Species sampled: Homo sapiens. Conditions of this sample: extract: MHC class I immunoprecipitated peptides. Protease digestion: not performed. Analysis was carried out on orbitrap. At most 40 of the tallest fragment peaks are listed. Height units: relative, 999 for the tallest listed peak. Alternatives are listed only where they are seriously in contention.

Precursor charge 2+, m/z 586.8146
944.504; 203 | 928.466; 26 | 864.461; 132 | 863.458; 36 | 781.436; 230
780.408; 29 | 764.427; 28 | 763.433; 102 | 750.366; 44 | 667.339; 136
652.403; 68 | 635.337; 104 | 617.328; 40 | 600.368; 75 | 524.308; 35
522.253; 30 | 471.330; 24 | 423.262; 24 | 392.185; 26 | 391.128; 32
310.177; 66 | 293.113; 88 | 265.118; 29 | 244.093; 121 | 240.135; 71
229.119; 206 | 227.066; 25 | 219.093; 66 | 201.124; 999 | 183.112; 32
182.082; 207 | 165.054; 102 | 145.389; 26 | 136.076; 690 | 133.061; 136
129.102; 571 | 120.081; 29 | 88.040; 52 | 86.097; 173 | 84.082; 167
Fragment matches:
| m/z | ion |
|---|---|
| 201.124 | a2+ |
| 136.076 | imm(Y) |
| 781.436 | y6+ |
| 182.082 | y1+ |
| 229.119 | b2+ |
| 944.504 | y7+ |
| 86.097 | imm(L/I) |
| 84.082 | imm(K-NH3) |
| 763.433 | y6-H2O+ |
| 293.113 | int YE |
| 652.403 | y5+ |
| 310.177 | y2+ |
| 88.040 | a1+ |
| 750.366 | b6+ |
| 863.458 | b7+ |
| 524.308 | y4+ |
| 522.253 | int YEKT |
| 265.118 | int YE-CO |
| 764.427 | y6-NH3+ |
| 392.185 | b3+ |
| 471.330 | int KTLK |
| 423.262 | y3+ |
Call: DLYEKTLKY
Confidence: 99%
Other possibilities: none found
Calculated monoisotopic mass: 1171.6125 Da
Precursor error: +1.8 ppm
Intensity explained: 67%
Backbone bonds with an ion: 7 of 8
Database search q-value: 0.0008
Organism: Homo sapiens
Order taken from the database: D1-L2